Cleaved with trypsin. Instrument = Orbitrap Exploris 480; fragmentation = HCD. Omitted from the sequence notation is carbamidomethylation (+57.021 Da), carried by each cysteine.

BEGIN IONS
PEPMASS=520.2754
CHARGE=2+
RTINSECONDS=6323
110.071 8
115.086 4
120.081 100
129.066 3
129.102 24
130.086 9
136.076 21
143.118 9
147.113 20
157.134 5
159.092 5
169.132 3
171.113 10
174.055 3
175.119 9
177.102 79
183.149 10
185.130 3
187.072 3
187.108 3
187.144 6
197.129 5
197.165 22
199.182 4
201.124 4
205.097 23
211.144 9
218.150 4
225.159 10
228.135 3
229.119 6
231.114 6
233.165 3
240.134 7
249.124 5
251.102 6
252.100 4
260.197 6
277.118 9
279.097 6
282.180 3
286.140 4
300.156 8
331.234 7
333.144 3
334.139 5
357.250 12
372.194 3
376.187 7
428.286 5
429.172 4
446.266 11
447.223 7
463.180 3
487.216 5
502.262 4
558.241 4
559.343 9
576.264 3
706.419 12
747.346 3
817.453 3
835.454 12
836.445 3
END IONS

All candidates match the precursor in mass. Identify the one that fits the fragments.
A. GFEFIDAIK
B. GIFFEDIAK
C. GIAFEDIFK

Best fit: A
Counting the matched b and y ions gives 9 for A, 5 for B and 2 for C.

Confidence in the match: very strong
Peak labels:
immonium F: 120.081
y1-H2O: 129.102
y1-NH3: 130.086
y1: 147.113
int(AI-CO): 157.134
a2: 177.102
int(AI): 185.130
int(DA): 187.072
int(ID-CO): 201.124
b2: 205.097
int(ID): 229.119
int(FE-CO): 249.124
y2: 260.197
int(FE): 277.118
int(IDA): 300.156
y3: 331.234
b3: 334.139
int(FID): 376.187
y4: 446.266
int(FIDA): 447.223
y5: 559.343
y6: 706.419
y7-H2O: 817.453
y7: 835.454